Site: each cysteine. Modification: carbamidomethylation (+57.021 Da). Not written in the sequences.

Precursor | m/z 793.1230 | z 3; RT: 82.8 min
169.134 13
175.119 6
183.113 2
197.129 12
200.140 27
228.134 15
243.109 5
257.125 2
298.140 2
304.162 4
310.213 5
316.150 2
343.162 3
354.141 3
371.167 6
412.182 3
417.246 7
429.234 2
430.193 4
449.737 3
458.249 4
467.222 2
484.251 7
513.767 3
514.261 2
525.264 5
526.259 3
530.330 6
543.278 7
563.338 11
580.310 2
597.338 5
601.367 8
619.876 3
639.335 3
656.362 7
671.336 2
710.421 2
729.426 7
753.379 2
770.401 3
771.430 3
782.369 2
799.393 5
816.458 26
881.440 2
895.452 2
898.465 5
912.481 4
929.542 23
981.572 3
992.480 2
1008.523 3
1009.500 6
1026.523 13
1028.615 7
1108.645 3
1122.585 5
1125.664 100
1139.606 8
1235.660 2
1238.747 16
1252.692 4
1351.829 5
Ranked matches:
- NIDSLLNQQILPVLSQALLER - 99%
Elemental formula: C105H181N29O33 | Calculated monoisotopic mass: 2376.3377 Da | Error: +4.0 ppm | Share of listed intensity explained: 88% | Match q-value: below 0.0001 | Protein match: Type VI secretion system ATPase TssH (tssH, A0A6L9JWV4) | Position in protein: 834-854 | Organism: Photorhabdus laumondii | Observed mass: 2376.347 Da
Interpreted peaks: y1 (175.119), y2 (304.162), y3 (417.246), y4 (530.330), y5 (601.367), y6 (729.426), y7 (816.458), y8 (929.542), y9 (1028.615), y10 (1125.664), y10(2+) (563.338), y11 (1238.747), y11(2+) (619.876), y12 (1351.829), b2 (228.134), b3 (343.162), b4 (430.193), b5 (543.278), b6 (656.362), b7 (770.401), b8 (898.465), b9 (1026.523), b10 (1139.606), b11 (1252.692), y10-17 (1108.645), b4-18 (412.182), b5-18 (525.264), b6-17 (639.335), b7-17 (753.379), b8-17 (881.440), b9-17 (1009.500), b10-17 (1122.585), b11-17 (1235.660), a2 (200.140), int. PV-28 (169.134), int. PV (197.129), int. NQ (243.109), int. QQ (257.125), int. IDS-18 (298.140), int. LPV (310.213), int. IDS (316.150), int. NQQ (371.167), int. IDSL (429.234), int. LNQQ (484.251), b5-18 13C (526.259)

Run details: Material from Photorhabdus laumondii was analysed. Digestion of the proteins employed trypsin. Mass spectrometer: Q Exactive.